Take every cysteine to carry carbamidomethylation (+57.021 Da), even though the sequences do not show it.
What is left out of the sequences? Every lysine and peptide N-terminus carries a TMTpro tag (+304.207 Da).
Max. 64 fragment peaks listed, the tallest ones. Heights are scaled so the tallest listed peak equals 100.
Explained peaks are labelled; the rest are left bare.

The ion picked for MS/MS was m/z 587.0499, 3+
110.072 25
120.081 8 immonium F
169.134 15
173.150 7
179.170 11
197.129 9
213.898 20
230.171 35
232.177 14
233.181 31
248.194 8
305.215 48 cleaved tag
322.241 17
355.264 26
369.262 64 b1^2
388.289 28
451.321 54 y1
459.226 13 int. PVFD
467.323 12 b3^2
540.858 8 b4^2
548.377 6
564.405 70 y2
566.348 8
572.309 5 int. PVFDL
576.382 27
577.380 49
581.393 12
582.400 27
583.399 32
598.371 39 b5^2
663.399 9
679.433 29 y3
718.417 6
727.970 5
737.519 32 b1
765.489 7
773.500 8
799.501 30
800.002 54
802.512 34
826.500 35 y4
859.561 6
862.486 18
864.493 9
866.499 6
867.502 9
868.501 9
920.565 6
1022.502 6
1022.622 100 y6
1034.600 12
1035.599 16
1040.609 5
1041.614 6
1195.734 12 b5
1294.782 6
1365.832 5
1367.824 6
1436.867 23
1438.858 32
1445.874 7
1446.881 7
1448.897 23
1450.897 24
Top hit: KPVFDLK
Assignment confidence: confident, 99%
Formula: C65[13C]21H142N12[15N]6O19; Calculated mass: 1758.1225 Da; Precursor mass error: +3.0 ppm; Intensity explained: 40%; Bond coverage: 5 of 6; Source protein: Nucleolar and spindle-associated protein 1 (NUSAP1, Q9BXS6); Protein positions: 355-361; Neutral mass: 1758.128 Da; Order not shown by the fragments: P2-V3

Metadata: Taxon: Homo sapiens. Conditions of this sample: material: cells; health: childhood B cell precursor acute lymphoblastic leukemia; extract: soluble protein after heat treatment; fraction: 55. Enzyme: trypsin. Tandem mass spectra were obtained on Q Exactive HF by means of HCD fragmentation.